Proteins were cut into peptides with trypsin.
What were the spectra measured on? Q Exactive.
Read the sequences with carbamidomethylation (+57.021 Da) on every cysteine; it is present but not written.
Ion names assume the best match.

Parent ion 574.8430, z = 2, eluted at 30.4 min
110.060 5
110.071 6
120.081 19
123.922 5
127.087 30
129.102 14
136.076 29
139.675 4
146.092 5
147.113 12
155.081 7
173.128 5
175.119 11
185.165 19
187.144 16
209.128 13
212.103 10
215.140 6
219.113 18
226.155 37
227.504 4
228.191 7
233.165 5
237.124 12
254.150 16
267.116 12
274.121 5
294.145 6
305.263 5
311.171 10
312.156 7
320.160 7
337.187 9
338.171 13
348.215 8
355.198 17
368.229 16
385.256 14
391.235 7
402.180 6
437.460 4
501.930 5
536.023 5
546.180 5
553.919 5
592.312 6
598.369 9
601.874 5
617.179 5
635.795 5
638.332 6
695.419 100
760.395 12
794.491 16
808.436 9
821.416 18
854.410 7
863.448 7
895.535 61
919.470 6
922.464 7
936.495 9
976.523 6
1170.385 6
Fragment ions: [(127.087, "a1"), (155.081, "b1"), (175.119, "y1"), (212.103, "int PN"), (226.155, "a2"), (237.124, "b2-17"), (254.150, "b2"), (311.171, "int VPN"), (337.187, "b3-18"), (338.171, "b3-17"), (348.215, "y6(2+)"), (355.198, "b3"), (368.229, "y3-17"), (385.256, "y3"), (598.369, "y5"), (695.419, "y6"), (794.491, "y7"), (895.535, "y8")]
Likeliest peptide: [+26.0157]-QVTVPNVPIR
Est. probability: 0.85
Other candidates: something else, probability 0.15
Explained intensity: 51% | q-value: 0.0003 | Residues whose order the peaks leave open: N6-V7, P8-I9